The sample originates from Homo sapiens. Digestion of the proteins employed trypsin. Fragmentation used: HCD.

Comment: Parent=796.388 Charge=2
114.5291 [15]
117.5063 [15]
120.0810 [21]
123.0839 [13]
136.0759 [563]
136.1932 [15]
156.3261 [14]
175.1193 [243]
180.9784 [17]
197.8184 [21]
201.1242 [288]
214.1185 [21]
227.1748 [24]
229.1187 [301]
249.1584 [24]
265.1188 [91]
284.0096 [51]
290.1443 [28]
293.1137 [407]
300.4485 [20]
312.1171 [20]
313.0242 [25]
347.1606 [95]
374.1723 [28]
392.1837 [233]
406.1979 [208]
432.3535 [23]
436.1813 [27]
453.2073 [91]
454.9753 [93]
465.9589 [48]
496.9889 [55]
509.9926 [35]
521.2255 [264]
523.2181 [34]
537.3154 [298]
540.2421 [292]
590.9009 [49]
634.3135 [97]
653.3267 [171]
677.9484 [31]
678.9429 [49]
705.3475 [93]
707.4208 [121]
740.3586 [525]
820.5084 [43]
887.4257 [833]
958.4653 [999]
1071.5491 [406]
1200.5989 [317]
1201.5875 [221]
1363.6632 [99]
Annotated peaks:
175.1193: y1
290.1443: y2
453.2073: y3
540.2421: y4
653.3267: y5
740.3586: y6
887.4257: y7
958.4653: y8
1071.5491: y9
1200.5989: y10
1363.6632: y11
229.1187: b2
392.1837: b3
521.2255: b4
634.3135: b5
705.3475: b6
436.1813: y3-NH3
523.2181: y4-NH3
374.1723: b3-H2O
201.1242: a2
265.1188: internal YE-CO
293.1137: internal YE
406.1979: internal LYE
120.0810: imm. F
136.0759: imm. Y
Leading candidate: DLYELAFSISYDR, high
Modifications: none
Formula: C73H106N16O24
Matched intensity: 82%
Backbone bonds with an ion: 11 of 12
Protein: Engulfment and cell motility protein 3 (ELMO3, Q96BJ8)
Residues: 622-634
Measured neutral mass: 1590.761 Da
Residues the ladder does not order: D1-L2